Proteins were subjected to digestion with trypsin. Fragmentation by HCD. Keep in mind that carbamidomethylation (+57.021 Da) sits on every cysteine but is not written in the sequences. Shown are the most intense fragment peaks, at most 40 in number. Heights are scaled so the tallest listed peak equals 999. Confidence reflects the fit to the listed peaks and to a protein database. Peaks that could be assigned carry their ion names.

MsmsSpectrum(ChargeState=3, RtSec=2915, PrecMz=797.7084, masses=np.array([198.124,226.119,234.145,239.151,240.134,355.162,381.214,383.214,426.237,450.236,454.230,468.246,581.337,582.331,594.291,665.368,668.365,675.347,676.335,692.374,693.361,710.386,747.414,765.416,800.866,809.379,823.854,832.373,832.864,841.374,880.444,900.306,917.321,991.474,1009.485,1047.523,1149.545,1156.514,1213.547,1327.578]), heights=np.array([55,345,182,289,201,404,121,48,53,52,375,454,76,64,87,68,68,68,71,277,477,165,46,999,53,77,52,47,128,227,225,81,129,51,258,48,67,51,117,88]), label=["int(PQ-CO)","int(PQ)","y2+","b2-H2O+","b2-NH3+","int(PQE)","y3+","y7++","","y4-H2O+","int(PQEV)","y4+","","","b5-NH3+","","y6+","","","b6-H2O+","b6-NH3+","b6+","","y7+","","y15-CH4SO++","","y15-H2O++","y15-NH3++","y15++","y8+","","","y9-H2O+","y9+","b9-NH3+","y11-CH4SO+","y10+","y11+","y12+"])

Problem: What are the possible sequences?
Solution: QKPQEVPQENGM(ox)EDPSISFSK
P(correct): 0.99
Other possibilities: none found

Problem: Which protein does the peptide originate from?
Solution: Nucleolar protein 56 (NOP56, O00567), residues 485 to 505.

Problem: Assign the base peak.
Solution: m/z 765.416 is due to y7+, that is, the last 7 residues (PSISFSK), charge 1+.